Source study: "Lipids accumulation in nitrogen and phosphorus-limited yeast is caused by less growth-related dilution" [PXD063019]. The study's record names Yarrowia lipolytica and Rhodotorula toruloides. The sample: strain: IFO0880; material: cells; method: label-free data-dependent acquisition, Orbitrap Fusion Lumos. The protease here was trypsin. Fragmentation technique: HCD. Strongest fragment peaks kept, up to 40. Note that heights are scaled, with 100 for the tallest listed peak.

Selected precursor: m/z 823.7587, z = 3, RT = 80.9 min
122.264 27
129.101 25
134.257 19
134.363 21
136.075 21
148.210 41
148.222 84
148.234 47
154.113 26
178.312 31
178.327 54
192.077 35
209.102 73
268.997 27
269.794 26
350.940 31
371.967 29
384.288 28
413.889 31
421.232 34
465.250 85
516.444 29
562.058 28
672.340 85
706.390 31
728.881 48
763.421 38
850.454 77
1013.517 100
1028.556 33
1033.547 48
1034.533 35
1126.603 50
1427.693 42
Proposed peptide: AHGLVAHTAAIGDELYSSLTDLSK, 90%
PTMs: none
Theoretical neutral mass: 2468.2547 Da
Precursor error: -0.2 ppm
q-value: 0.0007
Precursor neutral mass: 2468.254 Da
Order not shown by the fragments: A1-H2, G3-A10, G12-E14, S18-K24
Assigned peaks:
129.10 y1-H2O
136.08 immonium Y
209.10 b2
465.25 b10²⁺
672.34 b14²⁺
728.88 b15²⁺
763.42 y7
850.45 y8
1013.52 y9
1126.60 y10
1427.69 y13